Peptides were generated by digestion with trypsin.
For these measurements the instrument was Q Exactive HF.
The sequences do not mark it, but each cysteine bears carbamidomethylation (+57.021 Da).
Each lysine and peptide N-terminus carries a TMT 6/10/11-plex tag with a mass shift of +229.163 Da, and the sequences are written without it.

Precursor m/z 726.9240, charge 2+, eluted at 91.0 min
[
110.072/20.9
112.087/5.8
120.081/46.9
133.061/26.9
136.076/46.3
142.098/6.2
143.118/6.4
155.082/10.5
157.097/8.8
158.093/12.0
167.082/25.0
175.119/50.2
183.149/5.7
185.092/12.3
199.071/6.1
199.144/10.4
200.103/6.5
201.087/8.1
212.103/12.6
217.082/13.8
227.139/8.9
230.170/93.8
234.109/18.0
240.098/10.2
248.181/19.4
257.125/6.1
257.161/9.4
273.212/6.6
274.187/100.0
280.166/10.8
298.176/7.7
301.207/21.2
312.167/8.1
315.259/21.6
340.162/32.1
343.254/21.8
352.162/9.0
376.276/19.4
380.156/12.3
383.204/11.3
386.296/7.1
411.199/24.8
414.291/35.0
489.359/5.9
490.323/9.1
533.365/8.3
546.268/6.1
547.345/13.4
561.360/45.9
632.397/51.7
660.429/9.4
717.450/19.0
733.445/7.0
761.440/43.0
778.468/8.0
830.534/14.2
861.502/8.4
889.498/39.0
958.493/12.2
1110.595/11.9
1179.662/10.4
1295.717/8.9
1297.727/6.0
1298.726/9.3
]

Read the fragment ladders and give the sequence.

With m/z 726.9240 and charge 2+, the precursor has a neutral mass of 1451.833 Da.

y-ion ladder, read starting at the C-terminus, from H2O plus a proton (19.018):
y1 175.119: +156.101 = R
y2 274.187: +99.068 = V
y? 1110.595: +836.408 = an unresolved gap
The gap from the last y ion to the whole peptide (MH+) is 342.25, which corresponds to L/I with the terminal +229.16

b ions in order from the N-terminus, measured from a proton (1.007):
b1 343.254: +342.247 = L/I with the terminal +229.16
b2 490.323: +147.069 = F
b3 547.345: +57.022 = G
b4 660.429: +113.084 = L/I
b5 717.450: +57.021 = G
b6 830.534: +113.084 = L/I
b? 1179.662: +349.128 = a gap, perhaps W + Y
The last b ion falls 255.17 short of MH+ minus water, which corresponds to a gap, perhaps R + V

These singly charged ions give only part of the sequence: LFGLGL<gap 349.128>VR. I and L are not distinguished.

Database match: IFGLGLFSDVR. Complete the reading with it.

Gap 349.128 -> FSD (349.127)
Whole peptide: calculated 1451.834 Da, measured 1451.833.

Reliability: 99%
Assigned peaks: 274.187 y2; 230.170 intact tag; 175.119 y1; 120.081 imm. F; 343.254 b1; 315.259 a1; 717.450 b5; 830.534 b6; 547.345 b3; 158.093 y1-NH3; 1110.595 y10; 1179.662 b9; 257.161 y2-NH3; 660.429 b4; 490.323 b2; 112.087 imm. R-NH3